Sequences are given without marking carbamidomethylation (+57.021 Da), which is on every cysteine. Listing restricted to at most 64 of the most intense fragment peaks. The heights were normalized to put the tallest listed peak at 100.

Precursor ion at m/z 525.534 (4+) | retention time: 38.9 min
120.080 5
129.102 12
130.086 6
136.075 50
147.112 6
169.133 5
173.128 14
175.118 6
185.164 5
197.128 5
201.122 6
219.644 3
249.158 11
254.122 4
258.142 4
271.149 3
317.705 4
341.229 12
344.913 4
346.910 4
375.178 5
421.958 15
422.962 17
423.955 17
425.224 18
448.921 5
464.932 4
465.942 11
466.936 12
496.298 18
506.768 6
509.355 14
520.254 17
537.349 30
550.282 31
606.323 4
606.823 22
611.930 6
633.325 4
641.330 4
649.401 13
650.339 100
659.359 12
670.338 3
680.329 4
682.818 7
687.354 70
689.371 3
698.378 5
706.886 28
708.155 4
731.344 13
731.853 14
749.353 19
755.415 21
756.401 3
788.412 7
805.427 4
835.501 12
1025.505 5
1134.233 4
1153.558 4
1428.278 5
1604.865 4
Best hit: NRPGVYISLSAHRSWVEK (prob. 99%)
Share of listed intensity explained: 51%
Backbone bonds with an ion: 9 of 17
Taxon: Homo sapiens
Order not shown by the fragments: N1-R2, P3-G4, A11-E17
Fragment ions: 129.102 [y1-H2O], 130.086 [y1-NH3], 136.075 [Imm-Y], 147.112 [y1], 173.128 [IS-CO internal], 201.122 [IS internal], 254.122 [b2-NH3], 258.142 [y2-H2O], 271.149 [b2], 425.224 [b4], 506.768 [y8(2+)], 550.282 [y9(2+)], 606.823 [y10(2+)], 641.330 [y11-H2O(2+)], 650.339 [y11(2+)], 659.359 [a6], 687.354 [b6], 706.886 [y12(2+)], 788.412 [y13(2+)]

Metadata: The biological material was derived from Homo sapiens. Digestion of the proteins employed trypsin. The technique used to fragment the peptides was HCD.